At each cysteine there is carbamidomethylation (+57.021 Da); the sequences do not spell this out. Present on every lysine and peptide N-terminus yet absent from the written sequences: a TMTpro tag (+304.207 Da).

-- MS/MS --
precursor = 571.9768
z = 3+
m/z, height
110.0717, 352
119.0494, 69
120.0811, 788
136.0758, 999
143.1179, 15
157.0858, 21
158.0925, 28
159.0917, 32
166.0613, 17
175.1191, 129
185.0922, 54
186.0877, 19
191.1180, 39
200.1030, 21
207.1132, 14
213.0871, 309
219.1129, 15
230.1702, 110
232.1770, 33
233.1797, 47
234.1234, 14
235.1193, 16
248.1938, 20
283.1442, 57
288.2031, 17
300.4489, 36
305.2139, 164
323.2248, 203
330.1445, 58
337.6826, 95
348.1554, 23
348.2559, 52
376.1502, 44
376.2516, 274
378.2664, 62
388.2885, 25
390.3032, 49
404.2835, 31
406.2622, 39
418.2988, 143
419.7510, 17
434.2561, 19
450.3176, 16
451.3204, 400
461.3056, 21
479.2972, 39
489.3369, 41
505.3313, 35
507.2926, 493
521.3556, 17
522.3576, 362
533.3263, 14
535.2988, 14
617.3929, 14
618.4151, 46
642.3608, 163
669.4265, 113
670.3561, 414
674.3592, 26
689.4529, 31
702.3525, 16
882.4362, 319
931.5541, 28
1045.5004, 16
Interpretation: AMYPDYFAK - 0.99
Mods: only the fixed ones
Formula: C69[13C]14H122N12[15N]4O20S
Calculated mass: 1712.9093 Da
Share of listed intensity explained: 71%
Bond coverage: 7 of 8
Source protein: NADH dehydrogenase [ubiquinone] 1 beta subcomplex subunit 9 (NDUFB9, Q9Y6M9)
Residues: 113-121
Taxon: Homo sapiens
Neutral mass: 1712.909 Da
Annotated peaks:
120.0811	immonium F
136.0758	immonium Y
185.0922	internal PD-CO
191.1180	internal FA-CO
213.0871	internal PD
219.1129	internal FA
305.2139	tag ion
348.2559	a1+
376.1502	internal YPD
376.2516	b1+
451.3204	y1+
479.2972	a2+
505.3313	y2-NH3+
507.2926	b2+
522.3576	y2+
642.3608	a3+
669.4265	y3+
670.3561	b3+
882.4362	b5+
1045.5004	b6+

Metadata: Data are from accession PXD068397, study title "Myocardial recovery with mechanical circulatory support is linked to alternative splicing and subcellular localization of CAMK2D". The material is from Homo sapiens. Proteins were subjected to digestion with trypsin. What were the spectra measured on? Q Exactive HF-X. Multiply charged fragments may be listed at their singly charged m/z, since the data were charge-deconvoluted.